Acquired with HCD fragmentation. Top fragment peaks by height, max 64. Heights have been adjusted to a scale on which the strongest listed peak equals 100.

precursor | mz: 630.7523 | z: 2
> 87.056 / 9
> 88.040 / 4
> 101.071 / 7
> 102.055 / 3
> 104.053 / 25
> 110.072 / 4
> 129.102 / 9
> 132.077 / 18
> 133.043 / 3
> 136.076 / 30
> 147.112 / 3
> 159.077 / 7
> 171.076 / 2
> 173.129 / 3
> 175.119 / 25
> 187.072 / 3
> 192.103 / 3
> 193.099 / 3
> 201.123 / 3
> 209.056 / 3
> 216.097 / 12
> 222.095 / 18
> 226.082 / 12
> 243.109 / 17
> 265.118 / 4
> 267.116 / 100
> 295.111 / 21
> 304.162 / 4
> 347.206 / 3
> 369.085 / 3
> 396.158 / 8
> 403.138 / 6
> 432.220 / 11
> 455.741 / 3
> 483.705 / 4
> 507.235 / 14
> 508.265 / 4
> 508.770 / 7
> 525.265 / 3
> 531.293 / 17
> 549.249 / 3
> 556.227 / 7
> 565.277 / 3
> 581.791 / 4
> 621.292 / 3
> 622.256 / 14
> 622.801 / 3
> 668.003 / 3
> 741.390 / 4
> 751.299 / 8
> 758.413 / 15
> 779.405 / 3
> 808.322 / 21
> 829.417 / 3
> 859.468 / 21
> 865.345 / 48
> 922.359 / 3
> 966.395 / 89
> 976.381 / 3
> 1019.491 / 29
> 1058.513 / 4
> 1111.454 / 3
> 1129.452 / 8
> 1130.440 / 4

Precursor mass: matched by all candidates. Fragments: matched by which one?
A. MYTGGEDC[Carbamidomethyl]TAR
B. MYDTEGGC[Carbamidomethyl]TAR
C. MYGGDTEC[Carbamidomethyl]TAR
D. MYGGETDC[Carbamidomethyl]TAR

Choice A, MYTGGEDC[Carbamidomethyl]TAR.

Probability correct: 99%
Fragment matches: 88.04 imm(D) | 102.06 imm(E) | 104.05 imm(M) | 133.04 imm(C(cam)) | 136.08 imm(Y) | 159.08 TG internal | 175.12 y1 | 187.07 GE internal | 216.10 TGG internal | 265.12 YT internal | 267.12 a2 | 295.11 b2 | 347.21 y3 | 396.16 b3 | 483.71 y9^2 | 507.24 y4 | 556.23 y10-H2O^2 | 622.26 y5 | 751.30 y6 | 808.32 y7 | 865.35 y8 | 966.40 y9 | 1111.45 y10-H2O | 1129.45 y10